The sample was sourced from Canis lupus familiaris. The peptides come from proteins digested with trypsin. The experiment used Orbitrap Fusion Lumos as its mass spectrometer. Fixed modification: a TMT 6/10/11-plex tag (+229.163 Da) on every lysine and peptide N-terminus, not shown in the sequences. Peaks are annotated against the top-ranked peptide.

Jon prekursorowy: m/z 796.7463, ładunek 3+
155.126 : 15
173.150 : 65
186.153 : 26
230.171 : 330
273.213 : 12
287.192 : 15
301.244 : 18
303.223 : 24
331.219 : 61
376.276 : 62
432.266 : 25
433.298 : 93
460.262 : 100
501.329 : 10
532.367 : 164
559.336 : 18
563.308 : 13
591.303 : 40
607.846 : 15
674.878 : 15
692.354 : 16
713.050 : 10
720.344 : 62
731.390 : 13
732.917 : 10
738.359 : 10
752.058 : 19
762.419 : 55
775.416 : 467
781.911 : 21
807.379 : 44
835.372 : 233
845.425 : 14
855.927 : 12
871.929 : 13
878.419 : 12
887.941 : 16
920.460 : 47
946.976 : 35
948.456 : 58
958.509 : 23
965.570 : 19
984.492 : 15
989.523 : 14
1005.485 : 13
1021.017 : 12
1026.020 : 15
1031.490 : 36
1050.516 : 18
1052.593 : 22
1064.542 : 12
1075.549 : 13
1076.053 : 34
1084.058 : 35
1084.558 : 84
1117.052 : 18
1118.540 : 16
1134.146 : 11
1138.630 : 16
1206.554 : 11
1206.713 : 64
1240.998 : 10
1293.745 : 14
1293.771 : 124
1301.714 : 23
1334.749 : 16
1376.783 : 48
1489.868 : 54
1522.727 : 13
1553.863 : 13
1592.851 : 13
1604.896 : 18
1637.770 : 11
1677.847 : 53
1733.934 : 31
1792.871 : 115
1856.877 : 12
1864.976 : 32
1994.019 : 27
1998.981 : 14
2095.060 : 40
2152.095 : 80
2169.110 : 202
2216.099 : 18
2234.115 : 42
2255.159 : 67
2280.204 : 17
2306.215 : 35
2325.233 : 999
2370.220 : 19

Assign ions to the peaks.
376.28: y1
433.30: y2
532.37: y3
762.42: y5
1206.71: y7
1293.75: y8
1553.86: y10
331.22: b1
460.26: b2
591.30: b3
720.34: b4
835.37: b5
948.46: b6
1856.88: b12
1376.78: y9-CH4SO
1489.87: y10-CH4SO
1604.90: y11-CH4SO
1733.93: y12-CH4SO
1864.98: y13-CH4SO
1994.02: y14-CH4SO
1031.49: b7-CH4SO
1677.85: b11-CH4SO
1792.87: b12-CH4SO
303.22: a1
432.27: a2
563.31: a3
692.35: a4
807.38: a5
920.46: a6
775.42: p-CH4SO^3
230.17: whole tag

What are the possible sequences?
TEMEDLM[Oxidation]SSKDDVGK [near certain, 99%]

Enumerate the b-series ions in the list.
b1, b2, b3, b4, b5, b6 and b12.

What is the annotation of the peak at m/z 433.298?
The ion y2 gives the peak at m/z 433.298; it corresponds to the last 2 residues (GK), charge 1+.